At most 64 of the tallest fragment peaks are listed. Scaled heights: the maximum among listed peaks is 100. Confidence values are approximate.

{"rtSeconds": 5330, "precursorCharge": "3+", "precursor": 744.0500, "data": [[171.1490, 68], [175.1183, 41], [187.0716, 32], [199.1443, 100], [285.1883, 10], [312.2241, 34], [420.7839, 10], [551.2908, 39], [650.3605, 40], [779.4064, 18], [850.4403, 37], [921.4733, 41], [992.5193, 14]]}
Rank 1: VVIADVDPTAGEAAAAEVGGVYR
Estimated probability: 90%
Next best: none found
Modifications: none; Formula: C97H156N26O34; Theoretical neutral mass: 2229.1277 Da; Bonds covered: 9 of 22; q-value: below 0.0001
Fragment ions: b2 at 199.1443, a2 at 171.1490, y1 at 175.1183, y9 at 921.4733, y6 at 650.3605, y5 at 551.2908, y8 at 850.4403, b3 at 312.2241, AD internal at 187.0716, y7 at 779.4064, y10 at 992.5193

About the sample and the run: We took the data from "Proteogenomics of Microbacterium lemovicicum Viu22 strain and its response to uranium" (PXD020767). Sample organism: Microbacterium sp. LEw-1055. Digested with trypsin. Source instrument: Q Exactive HF.